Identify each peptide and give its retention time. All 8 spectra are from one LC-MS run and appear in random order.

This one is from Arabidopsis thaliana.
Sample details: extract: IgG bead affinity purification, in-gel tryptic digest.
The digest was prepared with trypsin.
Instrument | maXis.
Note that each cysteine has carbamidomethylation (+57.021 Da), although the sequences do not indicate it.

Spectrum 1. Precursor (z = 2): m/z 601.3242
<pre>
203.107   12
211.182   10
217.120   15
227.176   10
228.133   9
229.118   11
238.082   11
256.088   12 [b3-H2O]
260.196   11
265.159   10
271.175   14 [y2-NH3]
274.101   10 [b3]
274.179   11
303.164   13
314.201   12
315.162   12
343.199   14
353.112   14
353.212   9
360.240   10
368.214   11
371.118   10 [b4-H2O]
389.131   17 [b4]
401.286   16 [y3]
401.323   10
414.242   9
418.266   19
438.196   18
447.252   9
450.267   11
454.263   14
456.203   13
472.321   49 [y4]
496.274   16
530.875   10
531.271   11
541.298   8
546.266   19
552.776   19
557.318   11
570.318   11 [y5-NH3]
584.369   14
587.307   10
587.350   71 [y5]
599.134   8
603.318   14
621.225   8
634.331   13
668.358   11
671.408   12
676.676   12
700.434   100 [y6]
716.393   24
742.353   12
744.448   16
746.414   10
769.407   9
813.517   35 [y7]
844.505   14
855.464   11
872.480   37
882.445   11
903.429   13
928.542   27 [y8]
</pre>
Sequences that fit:
1) DGTDLIDALLR, probability 0.99
RT: 68.9 min

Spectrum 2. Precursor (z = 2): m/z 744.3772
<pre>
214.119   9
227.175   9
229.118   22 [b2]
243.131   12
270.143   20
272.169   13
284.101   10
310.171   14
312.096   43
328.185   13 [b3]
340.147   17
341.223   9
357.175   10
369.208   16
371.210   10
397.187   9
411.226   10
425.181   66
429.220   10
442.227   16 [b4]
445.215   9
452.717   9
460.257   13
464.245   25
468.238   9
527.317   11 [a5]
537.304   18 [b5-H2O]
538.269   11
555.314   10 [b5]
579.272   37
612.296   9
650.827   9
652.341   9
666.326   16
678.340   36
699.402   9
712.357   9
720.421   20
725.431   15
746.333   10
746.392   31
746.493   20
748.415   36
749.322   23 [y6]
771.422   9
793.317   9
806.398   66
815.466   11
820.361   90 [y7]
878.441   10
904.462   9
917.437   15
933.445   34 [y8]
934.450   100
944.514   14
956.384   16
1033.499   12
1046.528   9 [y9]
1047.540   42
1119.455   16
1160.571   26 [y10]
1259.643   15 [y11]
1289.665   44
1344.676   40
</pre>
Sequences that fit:
1) EVVNLIACEGVER, probability 0.99
RT: 41.7 min

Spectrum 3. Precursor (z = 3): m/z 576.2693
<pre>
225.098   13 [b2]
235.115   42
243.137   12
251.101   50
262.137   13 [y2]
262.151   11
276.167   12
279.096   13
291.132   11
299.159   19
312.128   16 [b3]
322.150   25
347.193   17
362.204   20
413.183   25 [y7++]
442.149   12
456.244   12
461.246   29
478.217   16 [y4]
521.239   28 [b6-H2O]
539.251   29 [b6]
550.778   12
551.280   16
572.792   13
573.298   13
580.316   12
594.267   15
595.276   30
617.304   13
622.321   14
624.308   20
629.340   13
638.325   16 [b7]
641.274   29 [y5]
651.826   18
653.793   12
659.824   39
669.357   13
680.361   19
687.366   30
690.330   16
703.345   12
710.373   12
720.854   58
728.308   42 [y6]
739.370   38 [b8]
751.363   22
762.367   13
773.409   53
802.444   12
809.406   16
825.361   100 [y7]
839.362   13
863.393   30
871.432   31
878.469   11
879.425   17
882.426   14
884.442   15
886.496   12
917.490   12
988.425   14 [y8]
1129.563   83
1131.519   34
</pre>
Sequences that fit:
1) SHSIGGVTYPSYTDDK, probability 0.99
RT: 30.0 min

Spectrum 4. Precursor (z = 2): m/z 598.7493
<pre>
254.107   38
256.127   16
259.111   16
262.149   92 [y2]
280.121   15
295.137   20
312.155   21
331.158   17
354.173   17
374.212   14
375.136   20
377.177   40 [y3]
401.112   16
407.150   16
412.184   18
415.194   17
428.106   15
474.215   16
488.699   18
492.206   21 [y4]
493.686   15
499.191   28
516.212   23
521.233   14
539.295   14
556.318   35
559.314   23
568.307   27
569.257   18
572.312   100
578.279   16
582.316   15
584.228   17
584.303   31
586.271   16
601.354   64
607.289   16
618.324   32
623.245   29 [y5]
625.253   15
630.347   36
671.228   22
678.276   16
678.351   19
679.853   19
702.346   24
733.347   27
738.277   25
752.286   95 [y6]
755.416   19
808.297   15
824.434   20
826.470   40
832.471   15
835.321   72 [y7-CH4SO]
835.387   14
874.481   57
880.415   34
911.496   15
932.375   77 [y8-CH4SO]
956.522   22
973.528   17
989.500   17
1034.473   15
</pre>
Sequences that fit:
1) SLPM[+15.9949]EMDDSR, probability 0.99
RT: 24.2 min

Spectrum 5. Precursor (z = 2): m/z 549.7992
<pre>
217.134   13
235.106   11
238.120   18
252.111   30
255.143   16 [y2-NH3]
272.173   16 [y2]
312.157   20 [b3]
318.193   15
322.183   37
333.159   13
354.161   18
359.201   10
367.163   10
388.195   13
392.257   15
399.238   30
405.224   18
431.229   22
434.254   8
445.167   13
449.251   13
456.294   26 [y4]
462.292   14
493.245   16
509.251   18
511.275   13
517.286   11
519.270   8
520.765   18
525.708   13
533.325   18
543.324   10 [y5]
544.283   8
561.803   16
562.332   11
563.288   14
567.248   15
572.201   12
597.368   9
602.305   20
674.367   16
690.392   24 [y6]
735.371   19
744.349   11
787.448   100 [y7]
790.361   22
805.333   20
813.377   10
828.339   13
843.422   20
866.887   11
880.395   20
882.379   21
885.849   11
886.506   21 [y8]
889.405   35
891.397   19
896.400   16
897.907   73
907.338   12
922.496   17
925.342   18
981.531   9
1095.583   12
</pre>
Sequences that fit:
1) DPVPFSLAPR, probability 0.99
RT: 46.7 min

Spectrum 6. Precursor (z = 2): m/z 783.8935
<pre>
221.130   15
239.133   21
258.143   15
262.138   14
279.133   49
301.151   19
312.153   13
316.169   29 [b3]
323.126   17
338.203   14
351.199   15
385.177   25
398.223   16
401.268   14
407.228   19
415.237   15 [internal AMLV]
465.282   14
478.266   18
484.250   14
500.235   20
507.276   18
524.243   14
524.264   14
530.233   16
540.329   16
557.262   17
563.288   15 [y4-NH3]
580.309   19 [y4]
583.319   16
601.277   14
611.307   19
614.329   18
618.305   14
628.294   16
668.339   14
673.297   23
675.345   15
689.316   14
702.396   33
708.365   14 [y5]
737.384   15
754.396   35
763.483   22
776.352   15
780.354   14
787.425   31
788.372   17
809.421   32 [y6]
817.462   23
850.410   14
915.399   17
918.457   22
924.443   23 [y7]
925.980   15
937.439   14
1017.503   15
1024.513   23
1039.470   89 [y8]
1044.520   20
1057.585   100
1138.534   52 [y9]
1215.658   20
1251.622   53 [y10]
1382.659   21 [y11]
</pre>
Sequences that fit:
1) IAMLVDDTQLYER, probability 0.99
RT: 48.7 min

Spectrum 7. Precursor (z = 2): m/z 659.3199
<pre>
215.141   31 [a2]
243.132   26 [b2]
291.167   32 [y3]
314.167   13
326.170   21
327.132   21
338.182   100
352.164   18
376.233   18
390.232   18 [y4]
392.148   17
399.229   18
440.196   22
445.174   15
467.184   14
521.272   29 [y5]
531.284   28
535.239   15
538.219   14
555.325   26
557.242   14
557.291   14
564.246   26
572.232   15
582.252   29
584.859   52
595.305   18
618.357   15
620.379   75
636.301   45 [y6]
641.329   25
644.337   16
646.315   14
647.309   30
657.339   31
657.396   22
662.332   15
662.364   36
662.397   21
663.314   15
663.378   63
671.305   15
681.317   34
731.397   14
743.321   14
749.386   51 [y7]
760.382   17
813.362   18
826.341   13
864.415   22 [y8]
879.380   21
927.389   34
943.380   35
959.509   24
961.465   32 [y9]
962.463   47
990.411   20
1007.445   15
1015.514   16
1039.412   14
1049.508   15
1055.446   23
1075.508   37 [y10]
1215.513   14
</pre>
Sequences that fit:
1) LENPDLDMVSGK, probability 0.99
Probably co-isolated: NM[+15.9949]QDMVEDYR (2+, m/z 658.76): 338.182 [y2] | 582.252 [y4] | 681.317 [y5] | 927.389 [y7] | 1055.446 [y8]
RT: 36.8 min

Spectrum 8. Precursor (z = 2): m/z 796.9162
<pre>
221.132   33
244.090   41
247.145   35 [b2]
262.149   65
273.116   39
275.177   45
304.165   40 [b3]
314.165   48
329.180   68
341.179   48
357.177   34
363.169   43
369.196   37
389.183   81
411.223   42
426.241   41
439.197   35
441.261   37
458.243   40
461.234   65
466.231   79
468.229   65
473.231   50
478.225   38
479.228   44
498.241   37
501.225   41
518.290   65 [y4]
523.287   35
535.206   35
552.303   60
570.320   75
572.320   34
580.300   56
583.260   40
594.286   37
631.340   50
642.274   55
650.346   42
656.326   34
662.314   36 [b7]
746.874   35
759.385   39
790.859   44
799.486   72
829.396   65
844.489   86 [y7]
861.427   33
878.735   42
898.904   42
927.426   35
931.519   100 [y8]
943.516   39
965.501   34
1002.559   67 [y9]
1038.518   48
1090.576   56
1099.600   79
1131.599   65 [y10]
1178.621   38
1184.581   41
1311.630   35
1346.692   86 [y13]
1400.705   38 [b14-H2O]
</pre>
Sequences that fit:
1) VFGSAEASNLVTELR, probability 0.99
RT: 50.0 min